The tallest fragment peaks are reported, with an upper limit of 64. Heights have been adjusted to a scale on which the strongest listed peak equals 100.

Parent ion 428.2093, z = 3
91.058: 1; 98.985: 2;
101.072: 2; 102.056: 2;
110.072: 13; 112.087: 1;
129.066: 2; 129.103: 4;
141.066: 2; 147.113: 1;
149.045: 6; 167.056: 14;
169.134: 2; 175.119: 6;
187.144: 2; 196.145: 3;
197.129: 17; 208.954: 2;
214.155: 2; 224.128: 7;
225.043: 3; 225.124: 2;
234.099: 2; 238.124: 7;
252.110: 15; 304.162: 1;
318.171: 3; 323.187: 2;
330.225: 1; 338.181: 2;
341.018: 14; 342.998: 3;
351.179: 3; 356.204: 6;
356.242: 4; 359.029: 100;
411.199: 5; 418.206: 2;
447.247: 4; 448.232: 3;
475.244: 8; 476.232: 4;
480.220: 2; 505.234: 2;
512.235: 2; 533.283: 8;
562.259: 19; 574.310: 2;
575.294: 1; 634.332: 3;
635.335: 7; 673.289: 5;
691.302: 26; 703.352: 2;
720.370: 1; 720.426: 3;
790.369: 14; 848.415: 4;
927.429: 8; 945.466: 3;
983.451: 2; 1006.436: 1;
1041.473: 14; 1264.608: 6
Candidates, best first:
1. QLGGHVEGSNER	confident
Precursor error: -0.1 ppm | Termini: one end was not made by the enzyme
Assigned peaks:
91.058: 1 [?]; 98.985: 2 [?];
101.072: 2 [a1]; 102.056: 2 [imm(E)];
110.072: 13 [imm(H)]; 112.087: 1 [imm(R-NH3)];
129.066: 2 [?]; 129.103: 4 [?];
141.066: 2 [?]; 147.113: 1 [?];
149.045: 6 [?]; 167.056: 14 [?];
169.134: 2 [?]; 175.119: 6 [y1];
187.144: 2 [?]; 196.145: 3 [?];
197.129: 17 [?]; 208.954: 2 [?];
214.155: 2 [a2]; 224.128: 7 [?];
225.043: 3 [?]; 225.124: 2 [b2-NH3];
234.099: 2 [?]; 238.124: 7 [b5-H2O++];
252.110: 15 [GGH internal]; 304.162: 1 [y2];
318.171: 3 [?]; 323.187: 2 [?];
330.225: 1 [?]; 338.181: 2 [b4-H2O];
341.018: 14 [?]; 342.998: 3 [?];
351.179: 3 [GGHV internal]; 356.204: 6 [?];
356.242: 4 [?]; 359.029: 100 [?];
411.199: 5 [?]; 418.206: 2 [y3];
447.247: 4 [?]; 448.232: 3 [?];
475.244: 8 [b5-H2O]; 476.232: 4 [?];
480.220: 2 [?]; 505.234: 2 [y4];
512.235: 2 [y10-H2O++]; 533.283: 8 [?];
562.259: 19 [y5]; 574.310: 2 [b6-H2O];
575.294: 1 [b6-NH3]; 634.332: 3 [?];
635.335: 7 [?]; 673.289: 5 [y6-H2O];
691.302: 26 [y6]; 703.352: 2 [b7-H2O];
720.370: 1 [?]; 720.426: 3 [?];
790.369: 14 [y7]; 848.415: 4 [?];
927.429: 8 [y8]; 945.466: 3 [?];
983.451: 2 [?]; 1006.436: 1 [?];
1041.473: 14 [y10]; 1264.608: 6 [?]

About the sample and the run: The origin of the sample is Enterobacter cloacae. Sample details: strain: ATCC 23355; material: cell lysate; extract: streptavidin enrichment of click-labelled proteins. Enzyme used for proteolysis: trypsin. Acquired on Q Exactive Plus. Fragment m/z values are singly charged equivalents where a charge could be assigned, and as recorded otherwise.